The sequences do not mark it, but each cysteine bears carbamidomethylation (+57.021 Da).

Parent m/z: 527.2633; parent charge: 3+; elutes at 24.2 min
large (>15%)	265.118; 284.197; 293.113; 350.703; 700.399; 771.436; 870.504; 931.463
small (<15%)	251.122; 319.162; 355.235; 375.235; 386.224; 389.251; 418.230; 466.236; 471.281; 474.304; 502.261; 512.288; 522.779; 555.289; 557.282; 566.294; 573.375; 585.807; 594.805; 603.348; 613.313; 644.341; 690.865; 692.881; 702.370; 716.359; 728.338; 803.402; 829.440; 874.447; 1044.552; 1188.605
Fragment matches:
y3	319.162
y4	418.230
y5	555.289
y7	803.402
y8	874.447
y9	931.463
y9++	466.236
y10	1044.552
y10++	522.779
y11++	566.294
y12	1188.605
y12++	594.805
y13++	644.341
b2	293.113
a2	265.118
Suggested sequence: YEVGSLGATFHVN(+0.98)GK
Match probability: 95%
PTMs: deamidation on N13
Molecular formula: C71H106N18O23
Matched intensity: 32%
Bonds covered: 10 of 14
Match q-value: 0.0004
Species: Myxococcus xanthus
Residues whose order the peaks leave open: Y1-E2, T9-F10, N13-K15

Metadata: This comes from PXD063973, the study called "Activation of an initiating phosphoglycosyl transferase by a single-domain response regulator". Species sampled: Myxococcus xanthus DK 1622. The sample: strain: DK1622 background; material: cells. Digestion was done with trypsin. Tandem mass spectra were obtained on Orbitrap Exploris 480 by means of HCD fragmentation.